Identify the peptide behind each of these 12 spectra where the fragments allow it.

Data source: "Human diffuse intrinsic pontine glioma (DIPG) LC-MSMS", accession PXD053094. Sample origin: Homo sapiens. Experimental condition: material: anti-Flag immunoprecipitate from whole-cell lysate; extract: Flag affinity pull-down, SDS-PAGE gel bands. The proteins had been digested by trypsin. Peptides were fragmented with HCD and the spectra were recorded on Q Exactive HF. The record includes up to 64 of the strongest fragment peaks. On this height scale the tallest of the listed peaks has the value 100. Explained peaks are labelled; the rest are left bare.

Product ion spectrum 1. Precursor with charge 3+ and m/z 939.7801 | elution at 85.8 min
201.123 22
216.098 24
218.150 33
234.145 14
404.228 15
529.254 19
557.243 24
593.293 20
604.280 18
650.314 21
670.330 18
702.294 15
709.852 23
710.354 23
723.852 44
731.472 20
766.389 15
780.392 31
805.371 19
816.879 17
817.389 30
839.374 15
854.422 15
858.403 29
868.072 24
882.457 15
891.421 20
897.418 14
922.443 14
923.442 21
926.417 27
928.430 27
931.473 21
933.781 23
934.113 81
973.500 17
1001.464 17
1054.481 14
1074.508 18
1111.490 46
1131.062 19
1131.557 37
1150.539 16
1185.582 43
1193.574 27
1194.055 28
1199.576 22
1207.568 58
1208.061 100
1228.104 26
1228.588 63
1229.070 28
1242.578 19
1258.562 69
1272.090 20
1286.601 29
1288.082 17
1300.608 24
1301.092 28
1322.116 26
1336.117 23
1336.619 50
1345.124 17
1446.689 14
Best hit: no peptide assigned

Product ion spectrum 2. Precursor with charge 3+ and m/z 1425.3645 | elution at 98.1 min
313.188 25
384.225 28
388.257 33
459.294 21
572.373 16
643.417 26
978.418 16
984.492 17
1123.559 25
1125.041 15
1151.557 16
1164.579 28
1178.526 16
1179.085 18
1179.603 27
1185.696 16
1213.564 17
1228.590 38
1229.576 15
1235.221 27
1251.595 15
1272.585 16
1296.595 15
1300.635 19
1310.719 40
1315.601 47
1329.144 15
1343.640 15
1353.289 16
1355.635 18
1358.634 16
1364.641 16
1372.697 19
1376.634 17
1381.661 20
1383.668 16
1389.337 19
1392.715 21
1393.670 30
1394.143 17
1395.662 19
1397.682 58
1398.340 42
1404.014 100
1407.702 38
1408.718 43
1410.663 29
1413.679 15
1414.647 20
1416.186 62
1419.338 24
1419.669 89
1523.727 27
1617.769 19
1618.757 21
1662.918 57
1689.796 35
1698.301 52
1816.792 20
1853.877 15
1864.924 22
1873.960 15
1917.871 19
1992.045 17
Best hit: unknown

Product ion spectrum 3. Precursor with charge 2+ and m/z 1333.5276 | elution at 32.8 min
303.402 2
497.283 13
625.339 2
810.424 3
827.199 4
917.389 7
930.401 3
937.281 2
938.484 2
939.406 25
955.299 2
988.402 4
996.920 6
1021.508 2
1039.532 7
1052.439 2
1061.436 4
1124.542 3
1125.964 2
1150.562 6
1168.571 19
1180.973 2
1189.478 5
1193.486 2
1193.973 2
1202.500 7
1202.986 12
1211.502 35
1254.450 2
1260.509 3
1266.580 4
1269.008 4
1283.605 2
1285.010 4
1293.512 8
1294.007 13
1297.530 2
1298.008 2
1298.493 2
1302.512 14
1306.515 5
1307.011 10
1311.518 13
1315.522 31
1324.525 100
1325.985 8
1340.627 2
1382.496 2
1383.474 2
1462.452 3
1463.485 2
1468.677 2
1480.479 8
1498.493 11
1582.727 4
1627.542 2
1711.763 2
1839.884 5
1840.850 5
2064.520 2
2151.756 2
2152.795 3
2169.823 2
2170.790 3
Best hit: not identified

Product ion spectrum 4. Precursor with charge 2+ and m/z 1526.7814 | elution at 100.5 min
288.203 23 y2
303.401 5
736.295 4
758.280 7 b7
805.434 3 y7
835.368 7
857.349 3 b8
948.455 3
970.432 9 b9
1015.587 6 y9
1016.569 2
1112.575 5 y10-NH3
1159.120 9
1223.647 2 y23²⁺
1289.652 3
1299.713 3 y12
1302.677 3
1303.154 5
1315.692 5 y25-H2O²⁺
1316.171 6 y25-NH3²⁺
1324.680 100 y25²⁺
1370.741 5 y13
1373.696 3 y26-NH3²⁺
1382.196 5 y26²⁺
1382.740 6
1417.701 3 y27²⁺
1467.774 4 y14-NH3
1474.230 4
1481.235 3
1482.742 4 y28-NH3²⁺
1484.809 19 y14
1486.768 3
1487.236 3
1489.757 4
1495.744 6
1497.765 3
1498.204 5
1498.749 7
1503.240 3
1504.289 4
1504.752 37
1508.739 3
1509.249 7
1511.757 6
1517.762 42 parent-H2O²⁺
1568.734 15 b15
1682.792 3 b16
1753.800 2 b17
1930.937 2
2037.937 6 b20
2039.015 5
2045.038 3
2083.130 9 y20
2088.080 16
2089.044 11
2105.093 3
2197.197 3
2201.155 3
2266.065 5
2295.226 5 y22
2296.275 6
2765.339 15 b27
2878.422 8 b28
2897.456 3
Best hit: AFADAMEVIPSTLAENAGLNPISTVTELR with a sodium ion in place of a proton (+21.982 Da) (unlocalised) (0.90)

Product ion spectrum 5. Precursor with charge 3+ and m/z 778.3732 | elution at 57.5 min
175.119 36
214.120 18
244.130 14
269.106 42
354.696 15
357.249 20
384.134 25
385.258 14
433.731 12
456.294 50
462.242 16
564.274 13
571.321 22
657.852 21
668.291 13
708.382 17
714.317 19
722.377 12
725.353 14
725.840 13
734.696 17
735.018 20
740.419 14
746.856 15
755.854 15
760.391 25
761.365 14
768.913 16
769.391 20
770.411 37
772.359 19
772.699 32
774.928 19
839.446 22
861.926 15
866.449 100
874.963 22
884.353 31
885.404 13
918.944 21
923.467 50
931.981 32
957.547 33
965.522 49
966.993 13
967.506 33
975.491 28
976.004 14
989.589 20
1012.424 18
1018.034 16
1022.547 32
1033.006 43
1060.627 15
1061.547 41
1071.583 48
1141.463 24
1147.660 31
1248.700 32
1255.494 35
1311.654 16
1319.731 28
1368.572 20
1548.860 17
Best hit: unassigned

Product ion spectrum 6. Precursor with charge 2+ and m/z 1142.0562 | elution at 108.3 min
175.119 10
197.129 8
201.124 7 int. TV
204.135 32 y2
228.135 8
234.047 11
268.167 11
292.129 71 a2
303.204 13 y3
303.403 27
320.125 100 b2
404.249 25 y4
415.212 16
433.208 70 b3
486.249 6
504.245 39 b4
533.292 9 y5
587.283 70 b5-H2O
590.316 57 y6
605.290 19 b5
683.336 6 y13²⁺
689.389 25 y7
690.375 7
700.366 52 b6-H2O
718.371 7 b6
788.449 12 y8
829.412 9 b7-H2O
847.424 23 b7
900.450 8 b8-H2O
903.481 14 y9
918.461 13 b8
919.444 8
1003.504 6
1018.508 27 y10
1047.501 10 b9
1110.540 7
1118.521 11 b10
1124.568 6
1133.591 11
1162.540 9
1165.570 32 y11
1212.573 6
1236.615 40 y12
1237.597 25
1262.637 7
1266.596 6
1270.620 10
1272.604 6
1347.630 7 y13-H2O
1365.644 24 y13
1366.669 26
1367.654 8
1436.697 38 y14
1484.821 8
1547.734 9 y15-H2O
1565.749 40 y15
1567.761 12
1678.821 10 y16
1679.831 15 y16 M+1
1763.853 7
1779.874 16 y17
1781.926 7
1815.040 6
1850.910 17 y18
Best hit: [Carbamidomethyl]-DFIATLEAEAFDDVVGETVGK (0.75)

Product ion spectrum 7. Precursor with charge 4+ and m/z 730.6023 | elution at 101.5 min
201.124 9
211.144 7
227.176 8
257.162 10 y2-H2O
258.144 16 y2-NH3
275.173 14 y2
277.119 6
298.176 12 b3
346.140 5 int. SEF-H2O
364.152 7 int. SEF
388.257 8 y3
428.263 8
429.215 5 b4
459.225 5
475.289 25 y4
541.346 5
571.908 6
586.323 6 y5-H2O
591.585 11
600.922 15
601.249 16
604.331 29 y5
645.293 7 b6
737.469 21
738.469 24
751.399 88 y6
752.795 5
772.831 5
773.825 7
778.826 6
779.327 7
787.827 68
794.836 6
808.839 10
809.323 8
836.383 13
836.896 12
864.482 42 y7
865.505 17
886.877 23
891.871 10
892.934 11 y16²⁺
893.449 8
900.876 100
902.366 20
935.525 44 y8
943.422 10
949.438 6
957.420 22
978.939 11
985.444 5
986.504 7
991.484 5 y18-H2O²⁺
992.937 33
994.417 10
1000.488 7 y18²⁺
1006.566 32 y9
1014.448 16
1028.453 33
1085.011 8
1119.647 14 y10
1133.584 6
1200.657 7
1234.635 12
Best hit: SPLMSEFQSQISSNPELAAIFESIQK with a calcium ion in place of two protons (+37.947 Da) (unlocalised) (0.90)

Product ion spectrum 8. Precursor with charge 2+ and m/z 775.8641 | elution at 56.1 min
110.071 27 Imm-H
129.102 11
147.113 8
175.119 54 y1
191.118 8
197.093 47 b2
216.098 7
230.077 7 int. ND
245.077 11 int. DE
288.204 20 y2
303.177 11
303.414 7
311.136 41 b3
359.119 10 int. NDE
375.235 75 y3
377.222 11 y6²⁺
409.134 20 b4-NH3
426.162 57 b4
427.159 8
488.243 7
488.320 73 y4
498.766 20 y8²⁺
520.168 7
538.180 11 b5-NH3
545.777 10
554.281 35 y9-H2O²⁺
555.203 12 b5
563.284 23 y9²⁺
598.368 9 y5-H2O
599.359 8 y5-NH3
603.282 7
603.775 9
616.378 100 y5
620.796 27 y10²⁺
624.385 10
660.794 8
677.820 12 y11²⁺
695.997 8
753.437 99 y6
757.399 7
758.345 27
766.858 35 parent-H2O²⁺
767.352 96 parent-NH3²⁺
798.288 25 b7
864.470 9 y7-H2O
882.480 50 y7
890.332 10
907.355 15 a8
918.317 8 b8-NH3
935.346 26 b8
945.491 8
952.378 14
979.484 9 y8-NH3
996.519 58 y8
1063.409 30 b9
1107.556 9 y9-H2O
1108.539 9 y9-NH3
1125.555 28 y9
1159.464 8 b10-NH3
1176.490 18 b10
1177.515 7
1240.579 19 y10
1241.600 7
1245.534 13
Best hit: VD[Dehydrated]NDENEHQLSLR (0.85)

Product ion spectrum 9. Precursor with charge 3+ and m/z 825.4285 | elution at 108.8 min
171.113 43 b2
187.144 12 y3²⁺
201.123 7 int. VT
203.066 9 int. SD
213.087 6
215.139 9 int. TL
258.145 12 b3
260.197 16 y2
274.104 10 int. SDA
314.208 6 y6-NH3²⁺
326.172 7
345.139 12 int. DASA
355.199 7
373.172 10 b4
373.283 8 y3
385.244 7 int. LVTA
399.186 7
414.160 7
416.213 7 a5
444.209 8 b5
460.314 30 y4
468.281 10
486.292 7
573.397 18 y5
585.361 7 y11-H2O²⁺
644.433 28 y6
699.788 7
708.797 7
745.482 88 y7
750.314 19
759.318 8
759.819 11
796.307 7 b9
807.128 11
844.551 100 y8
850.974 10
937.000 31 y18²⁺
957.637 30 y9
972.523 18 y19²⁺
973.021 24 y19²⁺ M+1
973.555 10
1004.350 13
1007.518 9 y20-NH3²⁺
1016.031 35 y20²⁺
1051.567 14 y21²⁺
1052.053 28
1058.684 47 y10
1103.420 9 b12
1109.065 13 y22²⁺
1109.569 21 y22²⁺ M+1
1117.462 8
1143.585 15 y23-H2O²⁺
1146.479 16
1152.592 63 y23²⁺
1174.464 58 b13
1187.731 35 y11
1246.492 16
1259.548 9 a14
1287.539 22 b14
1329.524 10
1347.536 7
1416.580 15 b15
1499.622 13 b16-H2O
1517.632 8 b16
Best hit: AVSDASAGDYGSAIETLVTAISLIK + a sodium ion in place of a proton (+21.982 Da) (site open) (0.90)

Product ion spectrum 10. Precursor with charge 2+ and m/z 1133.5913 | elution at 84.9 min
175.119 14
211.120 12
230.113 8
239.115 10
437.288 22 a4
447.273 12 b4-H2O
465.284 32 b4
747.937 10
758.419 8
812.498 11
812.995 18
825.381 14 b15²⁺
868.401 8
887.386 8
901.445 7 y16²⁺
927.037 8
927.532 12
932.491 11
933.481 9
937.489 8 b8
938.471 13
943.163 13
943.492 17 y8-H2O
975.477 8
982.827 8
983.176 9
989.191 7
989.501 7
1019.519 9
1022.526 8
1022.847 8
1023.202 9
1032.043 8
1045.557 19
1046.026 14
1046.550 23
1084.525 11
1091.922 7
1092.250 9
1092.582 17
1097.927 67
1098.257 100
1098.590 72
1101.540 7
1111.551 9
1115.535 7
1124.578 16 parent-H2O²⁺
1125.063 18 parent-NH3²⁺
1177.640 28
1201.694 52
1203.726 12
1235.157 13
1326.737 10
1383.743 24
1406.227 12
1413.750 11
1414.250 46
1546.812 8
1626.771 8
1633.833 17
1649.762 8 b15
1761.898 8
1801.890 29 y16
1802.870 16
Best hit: IITHPNFNGN[Ammonia-loss]TLDNDIMLIK (0.20); or IITHPNFNGNTLDN[Ammonia-loss]DIMLIK (0.10)

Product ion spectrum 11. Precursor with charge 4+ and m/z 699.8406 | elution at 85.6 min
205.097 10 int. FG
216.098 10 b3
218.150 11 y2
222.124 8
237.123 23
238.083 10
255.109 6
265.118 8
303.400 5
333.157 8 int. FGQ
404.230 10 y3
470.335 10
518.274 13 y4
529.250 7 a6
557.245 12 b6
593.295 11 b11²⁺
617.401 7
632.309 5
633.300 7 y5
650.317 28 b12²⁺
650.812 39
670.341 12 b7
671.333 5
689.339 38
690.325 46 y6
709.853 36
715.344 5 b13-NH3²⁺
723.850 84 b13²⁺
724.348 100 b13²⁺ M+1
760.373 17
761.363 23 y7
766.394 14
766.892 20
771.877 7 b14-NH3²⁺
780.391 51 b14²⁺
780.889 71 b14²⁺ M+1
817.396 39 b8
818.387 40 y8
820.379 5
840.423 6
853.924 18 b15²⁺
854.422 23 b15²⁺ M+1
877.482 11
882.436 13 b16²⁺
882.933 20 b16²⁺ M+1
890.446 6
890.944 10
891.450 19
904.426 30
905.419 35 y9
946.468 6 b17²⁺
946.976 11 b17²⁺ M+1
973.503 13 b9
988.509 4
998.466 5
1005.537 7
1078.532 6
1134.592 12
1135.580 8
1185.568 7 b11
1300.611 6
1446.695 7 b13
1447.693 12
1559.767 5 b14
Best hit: SGAFGHLFRPDNFIFGQSGAGN[Deamidated]NWAK (0.65); or SGAFGHLFRPDNFIFGQSGAGNNWAK picked at isotope +1 (0.30)

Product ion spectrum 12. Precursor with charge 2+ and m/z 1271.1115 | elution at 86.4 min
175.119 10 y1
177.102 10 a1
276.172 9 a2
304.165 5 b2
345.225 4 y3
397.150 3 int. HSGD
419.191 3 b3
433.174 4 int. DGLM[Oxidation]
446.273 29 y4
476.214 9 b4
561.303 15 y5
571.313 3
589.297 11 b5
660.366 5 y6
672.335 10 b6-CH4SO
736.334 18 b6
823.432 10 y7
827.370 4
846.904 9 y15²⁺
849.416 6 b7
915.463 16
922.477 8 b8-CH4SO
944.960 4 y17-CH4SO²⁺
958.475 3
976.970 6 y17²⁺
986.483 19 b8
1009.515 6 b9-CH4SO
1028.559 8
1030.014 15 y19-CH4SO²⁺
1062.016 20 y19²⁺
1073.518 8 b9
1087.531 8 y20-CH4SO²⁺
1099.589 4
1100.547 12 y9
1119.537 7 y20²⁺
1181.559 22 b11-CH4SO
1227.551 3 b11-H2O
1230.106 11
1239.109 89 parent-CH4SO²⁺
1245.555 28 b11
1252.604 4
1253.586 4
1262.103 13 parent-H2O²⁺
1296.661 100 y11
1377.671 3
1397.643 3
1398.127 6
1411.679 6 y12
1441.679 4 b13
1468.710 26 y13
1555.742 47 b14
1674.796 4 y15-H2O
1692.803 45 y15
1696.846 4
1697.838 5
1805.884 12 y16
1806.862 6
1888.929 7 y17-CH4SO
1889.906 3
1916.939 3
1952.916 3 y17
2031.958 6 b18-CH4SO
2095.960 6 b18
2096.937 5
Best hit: [Carbamidomethyl]-FVDGLM[Oxidation]IHSGDPVNYYVDTAVR (0.70)